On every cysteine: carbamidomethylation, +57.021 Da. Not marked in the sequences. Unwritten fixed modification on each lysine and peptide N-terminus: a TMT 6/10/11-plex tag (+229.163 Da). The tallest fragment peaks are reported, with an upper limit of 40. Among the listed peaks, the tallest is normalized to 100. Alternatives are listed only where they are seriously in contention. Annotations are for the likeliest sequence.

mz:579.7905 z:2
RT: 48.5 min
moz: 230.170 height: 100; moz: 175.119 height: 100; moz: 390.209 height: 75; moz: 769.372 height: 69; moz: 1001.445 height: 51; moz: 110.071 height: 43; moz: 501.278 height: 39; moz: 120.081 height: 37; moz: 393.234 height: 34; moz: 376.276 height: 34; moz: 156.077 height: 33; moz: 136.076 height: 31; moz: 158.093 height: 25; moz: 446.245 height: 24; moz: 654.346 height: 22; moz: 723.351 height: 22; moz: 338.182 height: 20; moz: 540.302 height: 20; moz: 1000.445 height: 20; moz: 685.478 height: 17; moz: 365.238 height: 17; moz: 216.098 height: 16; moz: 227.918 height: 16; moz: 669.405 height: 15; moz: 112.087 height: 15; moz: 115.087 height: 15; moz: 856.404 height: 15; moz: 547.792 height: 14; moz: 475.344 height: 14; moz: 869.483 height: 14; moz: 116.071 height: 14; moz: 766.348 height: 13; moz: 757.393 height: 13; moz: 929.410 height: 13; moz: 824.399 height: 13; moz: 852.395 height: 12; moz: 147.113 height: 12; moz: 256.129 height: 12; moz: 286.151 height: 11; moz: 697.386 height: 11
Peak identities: y(1) +R 175.119 | y(3) +SQ 390.209 | y(6) +FND 766.348 | b(1) +Y 393.234 | b(2) +F 540.302 | b(3) +N 654.346 | b(4) +D 769.372 | b(5) +S 856.404 | y(1)-NH3 158.093 | y(2)-NH3 286.151 | a(1) 365.238 | SQ internal 216.098 | imm. R-NH3 112.087 | imm. F 120.081 | imm. Y 136.076 | intact tag 230.170
First choice: YFNDSQR
ID confidence: 99%
Chemical formula: C48[13C]4H76N13[15N]O16; Precursor mass error: -0.3 ppm; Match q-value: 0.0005; Observed mass: 1157.566 Da

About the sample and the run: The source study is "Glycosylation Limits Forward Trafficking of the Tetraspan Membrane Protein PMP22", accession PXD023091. The origin of the sample is Homo sapiens. Protein digestion was performed with trypsin. Fragmentation was done with HCD.